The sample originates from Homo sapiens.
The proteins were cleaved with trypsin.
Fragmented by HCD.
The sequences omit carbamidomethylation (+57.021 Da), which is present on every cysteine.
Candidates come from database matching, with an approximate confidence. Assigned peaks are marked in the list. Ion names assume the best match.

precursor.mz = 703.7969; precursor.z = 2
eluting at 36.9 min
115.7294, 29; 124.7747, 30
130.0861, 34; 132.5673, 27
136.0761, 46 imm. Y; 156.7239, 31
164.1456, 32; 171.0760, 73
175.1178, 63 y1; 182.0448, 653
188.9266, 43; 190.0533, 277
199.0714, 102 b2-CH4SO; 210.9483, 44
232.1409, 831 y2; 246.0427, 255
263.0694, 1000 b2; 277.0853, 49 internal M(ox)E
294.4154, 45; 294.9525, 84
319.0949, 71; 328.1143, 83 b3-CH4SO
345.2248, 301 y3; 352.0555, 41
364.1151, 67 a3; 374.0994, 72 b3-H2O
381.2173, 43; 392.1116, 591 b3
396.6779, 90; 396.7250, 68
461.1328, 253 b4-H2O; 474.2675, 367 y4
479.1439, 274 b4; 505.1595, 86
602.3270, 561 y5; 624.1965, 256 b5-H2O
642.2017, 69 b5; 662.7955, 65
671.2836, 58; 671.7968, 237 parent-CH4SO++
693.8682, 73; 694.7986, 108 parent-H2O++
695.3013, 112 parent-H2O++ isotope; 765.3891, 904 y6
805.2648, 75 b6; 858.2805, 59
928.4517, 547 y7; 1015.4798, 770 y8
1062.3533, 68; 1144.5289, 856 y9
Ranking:
1) DM(ox)ESYYQEIGR - very strong
Elemental formula: C59H87N15O23S; Precursor error: -2.0 ppm; Protein: Bifunctional 3'-5' exonuclease/ATP-dependent helicase WRN (WRN, Q14191); Protein positions: 844-854; Neutral mass: 1405.579 Da